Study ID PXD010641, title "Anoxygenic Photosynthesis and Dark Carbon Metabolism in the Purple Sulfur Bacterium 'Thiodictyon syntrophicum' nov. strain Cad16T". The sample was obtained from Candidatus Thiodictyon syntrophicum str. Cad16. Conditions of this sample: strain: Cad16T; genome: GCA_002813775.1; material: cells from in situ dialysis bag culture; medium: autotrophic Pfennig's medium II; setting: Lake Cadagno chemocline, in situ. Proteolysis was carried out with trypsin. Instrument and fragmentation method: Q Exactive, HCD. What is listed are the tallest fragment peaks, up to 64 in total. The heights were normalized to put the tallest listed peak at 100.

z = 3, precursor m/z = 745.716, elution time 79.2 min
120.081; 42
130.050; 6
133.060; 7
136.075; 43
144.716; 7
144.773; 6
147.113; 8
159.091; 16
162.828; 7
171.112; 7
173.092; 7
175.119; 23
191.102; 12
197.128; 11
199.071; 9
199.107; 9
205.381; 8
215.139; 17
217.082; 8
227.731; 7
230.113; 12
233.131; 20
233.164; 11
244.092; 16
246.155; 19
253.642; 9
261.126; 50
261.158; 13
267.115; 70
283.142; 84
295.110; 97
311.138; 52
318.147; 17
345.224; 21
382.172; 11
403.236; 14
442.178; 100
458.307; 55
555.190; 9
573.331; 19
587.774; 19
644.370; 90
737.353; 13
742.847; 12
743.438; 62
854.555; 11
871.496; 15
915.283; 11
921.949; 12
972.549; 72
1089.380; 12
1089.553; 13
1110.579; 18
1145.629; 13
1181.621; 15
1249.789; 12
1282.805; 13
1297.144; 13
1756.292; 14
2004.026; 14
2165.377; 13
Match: M(ox)LGLGSATSEQTATQVADLVAR - firm, 99%
Backbone bonds with an ion: 11 of 21 | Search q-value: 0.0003 | Taxon: Candidatus Thiodictyon | Residues whose order the peaks leave open: M1-L2, L4-A13
Fragment ions: [(175.119, "y(1)"), (197.128, "b(2)-CH4SO"), (233.131, "a(2)"), (246.155, "y(2)"), (261.126, "b(2)"), (318.147, "b(3)"), (345.224, "y(3)"), (458.307, "y(4)"), (573.331, "y(5)"), (644.370, "y(6)"), (743.438, "y(7)"), (871.496, "y(8)"), (972.549, "y(9)")]